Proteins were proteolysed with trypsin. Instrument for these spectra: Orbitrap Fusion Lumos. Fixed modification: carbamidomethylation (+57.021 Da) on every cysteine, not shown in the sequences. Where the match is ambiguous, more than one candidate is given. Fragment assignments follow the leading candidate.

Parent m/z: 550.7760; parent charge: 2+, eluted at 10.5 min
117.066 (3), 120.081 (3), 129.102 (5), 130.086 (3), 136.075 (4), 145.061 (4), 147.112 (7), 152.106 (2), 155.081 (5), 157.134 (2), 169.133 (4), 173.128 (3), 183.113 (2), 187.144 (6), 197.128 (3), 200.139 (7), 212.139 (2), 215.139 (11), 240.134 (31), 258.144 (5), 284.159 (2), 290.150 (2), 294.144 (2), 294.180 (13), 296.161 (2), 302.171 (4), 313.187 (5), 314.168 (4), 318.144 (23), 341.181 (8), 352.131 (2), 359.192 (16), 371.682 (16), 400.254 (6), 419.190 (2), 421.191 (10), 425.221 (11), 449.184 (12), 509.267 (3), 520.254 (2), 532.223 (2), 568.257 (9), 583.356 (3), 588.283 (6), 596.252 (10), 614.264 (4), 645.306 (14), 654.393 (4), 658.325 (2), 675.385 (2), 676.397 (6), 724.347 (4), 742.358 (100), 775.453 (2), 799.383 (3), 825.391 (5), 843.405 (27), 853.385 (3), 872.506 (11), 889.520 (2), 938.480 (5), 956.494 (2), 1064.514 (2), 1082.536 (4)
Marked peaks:
m/z 147.11: y1
m/z 294.18: y2
m/z 425.22: y3
m/z 588.28: y4
m/z 645.31: y5
m/z 742.36: y6
m/z 371.68: y6++
m/z 843.41: y7
m/z 956.49: y8
m/z 145.06: b2
m/z 258.14: b3
m/z 359.19: b4
m/z 129.10: y1-H2O
m/z 130.09: y1-NH3
m/z 825.39: y7-H2O
m/z 938.48: y8-H2O
m/z 240.13: b3-H2O
m/z 341.18: b4-H2O
m/z 658.33: b7-H2O
m/z 117.07: a2
m/z 155.08: internal PG
m/z 187.14: internal LT-CO
m/z 197.13: internal LT-H2O
m/z 215.14: internal LT
m/z 284.16: internal SLT-H2O
m/z 302.17: internal SLT
m/z 318.14: internal PGY
m/z 352.13: internal GYM
m/z 419.19: internal TPGY
m/z 449.18: internal PGYM
m/z 596.25: internal PGYMF
m/z 120.08: F immonium
m/z 136.08: Y immonium
Suggested sequence: GSLTPGYMFK
Reliability: almost certain, 99%
Modified residues: none | Calculated monoisotopic mass: 1099.5372 Da | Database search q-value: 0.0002